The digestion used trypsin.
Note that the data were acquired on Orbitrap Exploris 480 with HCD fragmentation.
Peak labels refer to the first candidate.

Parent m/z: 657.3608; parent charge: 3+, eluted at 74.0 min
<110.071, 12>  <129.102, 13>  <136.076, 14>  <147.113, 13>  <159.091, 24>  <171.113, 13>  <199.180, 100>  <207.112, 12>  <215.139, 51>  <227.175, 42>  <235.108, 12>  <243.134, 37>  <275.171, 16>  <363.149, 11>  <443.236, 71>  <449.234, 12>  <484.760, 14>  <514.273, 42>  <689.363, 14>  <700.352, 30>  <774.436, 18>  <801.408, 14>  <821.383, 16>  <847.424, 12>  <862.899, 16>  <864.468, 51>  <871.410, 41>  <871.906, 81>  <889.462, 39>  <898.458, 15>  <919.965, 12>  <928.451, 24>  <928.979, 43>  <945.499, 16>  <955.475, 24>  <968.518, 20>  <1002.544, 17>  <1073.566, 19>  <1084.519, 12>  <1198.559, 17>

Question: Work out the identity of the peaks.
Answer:
- 129.102: y1-H2O+
- 147.113: y1+
- 215.139: a2+
- 243.134: b2+
- 275.171: y2+
- 484.760: b8++
- 774.436: y7+
- 864.468: y15++
- 889.462: y8+
- 928.979: y16++
- 968.518: b8+
- 1002.544: y9+

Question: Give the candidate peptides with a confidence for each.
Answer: IEELRQQALDTDLAVQK (prob. 0.90)
Another precursor seems to contribute: ILTTGFHNEGPTWAPNGR, charge 3, m/z 656.66; its peaks: b2+ 227.175, y4+ 443.236, y5+ 514.273, y6+ 700.352, y8+ 898.458, y9+ 955.475, y10+ 1084.519, y11+ 1198.559